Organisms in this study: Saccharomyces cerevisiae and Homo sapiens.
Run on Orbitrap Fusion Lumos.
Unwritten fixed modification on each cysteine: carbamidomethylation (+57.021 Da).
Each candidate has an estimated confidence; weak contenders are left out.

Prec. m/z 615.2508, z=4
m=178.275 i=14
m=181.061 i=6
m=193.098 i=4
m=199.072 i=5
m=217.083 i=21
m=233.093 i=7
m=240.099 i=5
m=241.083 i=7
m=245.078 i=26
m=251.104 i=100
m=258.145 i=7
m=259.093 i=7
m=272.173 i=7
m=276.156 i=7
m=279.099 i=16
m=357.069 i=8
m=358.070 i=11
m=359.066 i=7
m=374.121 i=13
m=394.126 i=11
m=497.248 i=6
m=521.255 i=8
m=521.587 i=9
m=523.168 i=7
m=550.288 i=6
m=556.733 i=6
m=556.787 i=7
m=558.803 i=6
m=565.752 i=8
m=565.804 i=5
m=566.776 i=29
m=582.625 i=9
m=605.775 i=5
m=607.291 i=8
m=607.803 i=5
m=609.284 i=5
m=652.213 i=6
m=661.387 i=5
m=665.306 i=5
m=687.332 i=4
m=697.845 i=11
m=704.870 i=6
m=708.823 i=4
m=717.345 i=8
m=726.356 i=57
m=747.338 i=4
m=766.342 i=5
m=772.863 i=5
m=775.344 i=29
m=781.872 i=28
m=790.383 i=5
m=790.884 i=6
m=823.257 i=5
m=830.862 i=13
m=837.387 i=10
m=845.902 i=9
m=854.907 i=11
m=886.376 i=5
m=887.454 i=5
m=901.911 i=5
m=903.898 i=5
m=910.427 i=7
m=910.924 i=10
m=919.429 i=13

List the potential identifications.
DYDEEEQGYDS(ph)EKEKKEEK
Match confidence: 0.99

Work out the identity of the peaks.
276.156 [y2], 661.387 [y5], 665.306 [y10^2+], 775.344 [y12^2+], 903.898 [y14^2+], 279.099 [b2], 394.126 [b3], 523.168 [b4], 652.213 [b5], 258.145 [y2-H2O], 558.803 [y9-H3PO4^2+], 697.845 [y11-H3PO4^2+], 726.356 [y12-H3PO4^2+], 766.342 [y12-H2O^2+], 790.383 [y13-H3PO4^2+], 830.862 [y13-NH3^2+], 854.907 [y14-H3PO4^2+], 919.429 [y15-H3PO4^2+], 251.104 [a2], 217.083 [internal DE-CO], 241.083 [internal EE-H2O], 245.078 [internal DE], 259.093 [internal EE], 374.121 [internal DEE], 790.884 [y13-H3PO4^2+ M+1]

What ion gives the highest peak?
m/z 251.104 corresponds to a2, i.e. the first 2 residues (DY), charge 1+, minus CO.

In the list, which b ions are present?
b2, b3, b4 and b5.

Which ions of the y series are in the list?
y2, y5, y10, y12 and y14.